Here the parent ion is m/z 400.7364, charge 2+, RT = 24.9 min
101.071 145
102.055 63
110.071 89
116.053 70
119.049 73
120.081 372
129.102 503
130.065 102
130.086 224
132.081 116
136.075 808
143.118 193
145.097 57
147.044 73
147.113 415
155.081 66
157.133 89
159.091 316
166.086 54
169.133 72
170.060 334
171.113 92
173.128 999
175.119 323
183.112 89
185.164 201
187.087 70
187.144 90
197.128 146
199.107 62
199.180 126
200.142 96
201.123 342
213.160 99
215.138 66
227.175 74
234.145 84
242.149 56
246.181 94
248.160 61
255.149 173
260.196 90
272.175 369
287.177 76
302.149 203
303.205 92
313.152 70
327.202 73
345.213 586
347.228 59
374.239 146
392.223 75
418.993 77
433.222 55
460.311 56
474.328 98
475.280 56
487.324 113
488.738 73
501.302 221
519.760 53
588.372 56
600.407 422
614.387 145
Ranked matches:
- WIGVPTK, 99%
Modified residues: none; Formula: C39H61N9O9; Precursor mass error: -1.2 ppm; Share of listed intensity explained: 28%; Bond coverage: 5 of 6; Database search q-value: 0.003; Specificity: one end was not made by the enzyme; Order taken from the database: G3-V4
Fragment annotation: y1-H2O 129.10; y1-NH3 130.09; y1 147.11; W immonium 159.09; y5-H2O 2+ 242.15; y2 248.16; a2 272.18; y3-H2O 327.20; y3 345.21; parent-NH3 2+ 392.22; y5 501.30; y6 614.39

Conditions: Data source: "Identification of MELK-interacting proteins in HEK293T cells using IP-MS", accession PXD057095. Sample organism: Homo sapiens. Recorded for this sample: strain: HEK293T; material: cell lysate; extract: anti-FLAG immunoprecipitate, 3×FLAG peptide eluate; time: 48 h after transfection. Peptides were produced with trypsin as the protease. The instrument was Q Exactive HF, and the fragmentation method was HCD.